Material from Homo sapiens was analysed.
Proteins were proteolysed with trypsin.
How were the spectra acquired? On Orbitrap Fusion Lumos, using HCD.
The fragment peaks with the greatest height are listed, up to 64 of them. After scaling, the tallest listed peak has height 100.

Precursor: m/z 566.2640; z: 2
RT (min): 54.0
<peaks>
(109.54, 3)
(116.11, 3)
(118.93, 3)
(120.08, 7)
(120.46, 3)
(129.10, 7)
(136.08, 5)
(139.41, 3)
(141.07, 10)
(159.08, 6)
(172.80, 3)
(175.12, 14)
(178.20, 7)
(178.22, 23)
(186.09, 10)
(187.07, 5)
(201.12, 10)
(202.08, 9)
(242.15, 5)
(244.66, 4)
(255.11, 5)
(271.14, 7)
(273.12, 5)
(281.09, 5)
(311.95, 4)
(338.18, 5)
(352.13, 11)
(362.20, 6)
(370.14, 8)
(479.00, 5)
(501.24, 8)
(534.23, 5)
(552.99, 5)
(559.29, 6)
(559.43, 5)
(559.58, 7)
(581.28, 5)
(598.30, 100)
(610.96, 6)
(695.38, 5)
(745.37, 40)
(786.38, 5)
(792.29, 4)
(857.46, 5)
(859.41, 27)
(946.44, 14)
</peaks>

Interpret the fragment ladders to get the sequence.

The precursor at m/z 566.2640, charge 2+, has a neutral mass of 1130.513 Da.

y series read C-terminus first; origin at water plus a proton (19.018):
y1 175.12: +156.10 = R
y2 338.18: +163.06 = Y
y3 501.24: +163.06 = Y
y4 598.30: +97.06 = P
y5 745.37: +147.07 = F
y6 859.41: +114.04 = N
y7 946.44: +87.03 = S
Delta (MH+ - last y): 185.08 = a mass that would fit A + N, or G + Q

Here is the b series, read from the N-terminus and starting from a proton (1.007):
b(n) 186.09: +185.08 = a mass that would fit A + N, or G + Q
b(n) 273.12: +87.03 = S
b(n) 534.23: +261.11 = a mass that would fit F + N

The steps fix [gap 185.08]SNFPYYR, where a mass stands for residues that they leave open.

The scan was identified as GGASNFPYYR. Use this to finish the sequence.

185.08: GGA, 185.080 by calculation
Calculated mass 1130.515 Da; observed 1130.513 Da.

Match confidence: firm, 99%
Fragment matches: 120.08 [imm. F] | 136.08 [imm. Y] | 141.07 [int. AS-H2O] | 159.08 [int. AS] | 175.12 [y1] | 186.09 [b3] | 202.08 [int. SN] | 255.11 [b4-H2O] | 273.12 [b4] | 338.18 [y2] | 370.14 [b5-NH3] | 501.24 [y3] | 534.23 [b6] | 581.28 [y4-NH3] | 598.30 [y4] | 745.37 [y5] | 859.41 [y6] | 946.44 [y7]